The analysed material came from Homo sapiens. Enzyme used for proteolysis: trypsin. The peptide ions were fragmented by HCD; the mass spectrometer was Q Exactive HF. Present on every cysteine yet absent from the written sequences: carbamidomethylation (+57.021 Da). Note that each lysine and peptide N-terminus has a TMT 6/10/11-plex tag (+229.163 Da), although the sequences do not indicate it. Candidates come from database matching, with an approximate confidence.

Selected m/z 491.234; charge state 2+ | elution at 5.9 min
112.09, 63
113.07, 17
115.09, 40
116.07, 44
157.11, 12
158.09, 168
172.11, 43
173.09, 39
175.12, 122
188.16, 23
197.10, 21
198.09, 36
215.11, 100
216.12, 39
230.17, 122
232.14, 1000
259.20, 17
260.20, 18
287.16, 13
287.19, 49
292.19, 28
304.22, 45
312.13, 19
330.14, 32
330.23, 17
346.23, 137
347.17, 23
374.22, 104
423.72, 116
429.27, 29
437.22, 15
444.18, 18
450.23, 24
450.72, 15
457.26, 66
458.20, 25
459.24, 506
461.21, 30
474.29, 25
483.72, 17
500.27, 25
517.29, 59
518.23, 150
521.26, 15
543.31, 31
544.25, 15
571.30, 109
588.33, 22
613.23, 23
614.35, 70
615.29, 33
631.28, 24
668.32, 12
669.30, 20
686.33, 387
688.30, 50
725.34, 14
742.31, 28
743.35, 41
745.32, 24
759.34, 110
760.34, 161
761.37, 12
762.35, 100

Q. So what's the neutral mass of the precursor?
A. Take the m/z, subtract 1.00728, multiply what remains by 2, and you get 980.453 Da.

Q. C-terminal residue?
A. Arginine, written R.

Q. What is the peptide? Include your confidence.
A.
#1 GSM(ox)NDGR: almost certain, 99%

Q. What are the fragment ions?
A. imm R-NH3 at 112.09 | y1-H2O at 157.11 | y1-NH3 at 158.09 | y1 at 175.12 | y2-NH3 at 215.11 | tag ion at 230.17 | y2 at 232.14 | a1 at 259.20 | b1 at 287.19 | y3-NH3 at 330.14 | a2 at 346.23 | y3 at 347.17 | b2 at 374.22 | y4-NH3 at 444.18 | b3-CH4SO at 457.26 | precursor-CH4SO++ at 459.24 | y4 at 461.21 | b3 at 521.26 | y5-CH4SO at 544.25 | b4-CH4SO at 571.30 | y6-CH4SO at 631.28 | b5-CH4SO at 686.33 | b6-CH4SO at 743.35

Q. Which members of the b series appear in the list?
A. b1, b2 and b3.

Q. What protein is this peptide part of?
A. FACT complex subunit SSRP1 (SSRP1, Q08945), residues 16 to 22.